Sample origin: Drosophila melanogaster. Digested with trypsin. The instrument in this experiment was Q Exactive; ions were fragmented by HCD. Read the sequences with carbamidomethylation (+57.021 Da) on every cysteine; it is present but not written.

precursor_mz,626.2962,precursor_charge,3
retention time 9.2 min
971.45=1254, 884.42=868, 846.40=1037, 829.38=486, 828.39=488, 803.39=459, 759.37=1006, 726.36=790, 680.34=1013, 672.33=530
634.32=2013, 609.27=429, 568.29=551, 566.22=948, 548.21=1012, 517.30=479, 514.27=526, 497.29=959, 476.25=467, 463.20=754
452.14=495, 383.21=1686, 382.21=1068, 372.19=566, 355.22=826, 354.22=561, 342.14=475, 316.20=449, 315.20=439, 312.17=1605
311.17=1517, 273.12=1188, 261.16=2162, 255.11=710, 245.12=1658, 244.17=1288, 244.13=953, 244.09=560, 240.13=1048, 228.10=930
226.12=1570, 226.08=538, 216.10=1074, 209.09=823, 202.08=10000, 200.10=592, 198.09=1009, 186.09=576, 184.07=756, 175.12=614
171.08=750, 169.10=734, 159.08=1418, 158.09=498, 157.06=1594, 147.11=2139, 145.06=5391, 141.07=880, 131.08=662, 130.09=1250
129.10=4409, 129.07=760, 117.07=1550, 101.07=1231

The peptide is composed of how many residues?
It has 20 residues.

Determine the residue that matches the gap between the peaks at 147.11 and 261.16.
The observed gap, 114.05, agrees with the residue mass of asparagine (N), 114.04.

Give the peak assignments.
  147.11 y1 +K
  261.16 y2 +N
  131.08 y2^2+
  476.25 y4 +SQ
  634.32 y6 +GT
  846.40 y8 +PN(deam)
  680.34 y13^2+
  759.37 y15^2+ +GT
  145.06 b2 +SG
  202.08 b3 +G
  273.12 b4 +A
  129.10 y1-H2O
  130.09 y1-NH3
  244.13 y2-NH3
  372.19 y3-NH3
  829.38 y8-NH3
  184.07 b3-H2O
  255.11 b4-H2O
  342.14 b5-H2O
  117.07 a2
  245.12 a4
  129.07 int(GA)
  141.07 int(AS-H2O)
  159.08 int(AS)
  186.09 int(GGA)
  198.09 int(SQ-H2O)
  200.10 int(AQ)
  216.10 int(SQ)
  101.07 imm(Q)

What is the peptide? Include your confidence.
SGGASGTGTAQRPN(deam)GTSQNK, probability 95%

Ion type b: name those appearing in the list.
b2, b3 and b4.

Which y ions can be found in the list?
y1, y2, y4, y6, y8, y13 and y15.

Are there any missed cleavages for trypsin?
Missed cleavages: none.

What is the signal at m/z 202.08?
m/z 202.08 is b3: the first 3 residues (SGG), charge 1+.